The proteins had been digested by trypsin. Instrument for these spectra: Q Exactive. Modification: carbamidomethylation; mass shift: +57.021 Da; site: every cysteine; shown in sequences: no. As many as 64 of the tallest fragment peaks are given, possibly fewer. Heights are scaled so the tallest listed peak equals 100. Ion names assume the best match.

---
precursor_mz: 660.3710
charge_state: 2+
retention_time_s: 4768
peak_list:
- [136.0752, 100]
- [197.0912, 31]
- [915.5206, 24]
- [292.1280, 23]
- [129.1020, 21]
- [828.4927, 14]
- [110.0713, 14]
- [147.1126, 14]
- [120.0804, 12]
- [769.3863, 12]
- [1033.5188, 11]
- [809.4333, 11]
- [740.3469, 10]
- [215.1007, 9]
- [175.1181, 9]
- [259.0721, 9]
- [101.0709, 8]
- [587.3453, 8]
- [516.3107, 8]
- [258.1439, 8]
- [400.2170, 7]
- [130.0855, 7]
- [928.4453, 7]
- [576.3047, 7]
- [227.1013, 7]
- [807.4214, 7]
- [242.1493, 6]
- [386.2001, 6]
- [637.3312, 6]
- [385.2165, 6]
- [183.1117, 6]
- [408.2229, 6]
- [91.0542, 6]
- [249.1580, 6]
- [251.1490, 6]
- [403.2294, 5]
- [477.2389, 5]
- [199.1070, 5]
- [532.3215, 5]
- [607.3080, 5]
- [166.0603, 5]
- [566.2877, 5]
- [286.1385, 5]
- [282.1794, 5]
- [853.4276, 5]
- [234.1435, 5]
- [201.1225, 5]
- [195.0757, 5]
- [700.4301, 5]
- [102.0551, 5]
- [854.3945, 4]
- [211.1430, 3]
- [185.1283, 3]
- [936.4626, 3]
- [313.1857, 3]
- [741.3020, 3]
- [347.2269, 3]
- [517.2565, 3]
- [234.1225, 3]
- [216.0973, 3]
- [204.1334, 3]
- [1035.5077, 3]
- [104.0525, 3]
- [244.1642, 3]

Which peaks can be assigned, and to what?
[(147.1126, "y1 +K"), (403.2294, "y3 +QQ"), (516.3107, "y4 +L"), (587.3453, "y5 +A"), (700.4301, "y6 +L"), (828.4927, "y8 +GA"), (915.5206, "y9 +S"), (292.1280, "b3 +AGY"), (129.1020, "y1-H2O"), (130.0855, "y1-NH3"), (258.1439, "y2-NH3"), (385.2165, "y3-H2O"), (386.2001, "y3-NH3"), (101.0709, "a2"), (183.1117, "int LS-H2O"), (185.1283, "int AL"), (201.1225, "int LS"), (216.0973, "int SGA"), (242.1493, "int LQ"), (313.1857, "int ALQ"), (136.0752, "imm(Y)")]

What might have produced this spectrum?
AGYLSGALALQQK
ID confidence: very high, 99%
Looks chimeric with: IHPLAYNLQYQAASNFK (3+), giving b2 251.1490, y3 408.2229, b5 532.3215, y5 566.2877, y6 637.3312, y8 928.4453